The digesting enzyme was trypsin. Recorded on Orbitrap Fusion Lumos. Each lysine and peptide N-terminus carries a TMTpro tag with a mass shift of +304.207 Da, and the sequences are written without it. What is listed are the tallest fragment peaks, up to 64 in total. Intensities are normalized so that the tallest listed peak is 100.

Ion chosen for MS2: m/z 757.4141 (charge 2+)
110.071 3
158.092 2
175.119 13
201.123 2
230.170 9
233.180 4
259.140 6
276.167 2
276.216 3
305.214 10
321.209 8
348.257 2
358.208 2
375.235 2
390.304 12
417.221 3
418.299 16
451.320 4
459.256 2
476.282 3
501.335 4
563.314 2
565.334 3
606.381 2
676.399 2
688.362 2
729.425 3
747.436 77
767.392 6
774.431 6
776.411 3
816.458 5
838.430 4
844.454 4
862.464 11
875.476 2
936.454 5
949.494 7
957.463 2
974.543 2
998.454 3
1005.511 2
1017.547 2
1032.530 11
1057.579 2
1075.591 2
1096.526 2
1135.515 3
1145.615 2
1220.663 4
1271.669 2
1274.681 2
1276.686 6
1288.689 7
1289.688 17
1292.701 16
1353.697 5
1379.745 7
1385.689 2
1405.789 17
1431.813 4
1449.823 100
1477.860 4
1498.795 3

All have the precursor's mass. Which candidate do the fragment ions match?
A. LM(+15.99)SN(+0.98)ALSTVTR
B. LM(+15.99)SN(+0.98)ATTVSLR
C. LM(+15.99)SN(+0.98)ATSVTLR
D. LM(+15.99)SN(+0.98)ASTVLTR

A - LM(+15.99)SN(+0.98)ALSTVTR.

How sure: 99%
Interpreted peaks:
y1-NH3: 158.092
y1: 175.119
y2-NH3: 259.140
y2: 276.167
intact tag: 305.214
y3-NH3: 358.208
y3: 375.235
a1: 390.304
b1: 418.299
y4-NH3: 459.256
y4: 476.282
b2-CH4SO: 501.335
y5: 563.314
b2: 565.334
y6: 676.399
y7-H2O: 729.425
y7: 747.436
b4: 767.392
b5-CH4SO: 774.431
b5: 838.430
y8-H2O: 844.454
y8: 862.464
y9: 949.494
b7-CH4SO: 974.543
y10-CH4SO: 1032.530
b8-CH4SO: 1075.591
y10: 1096.526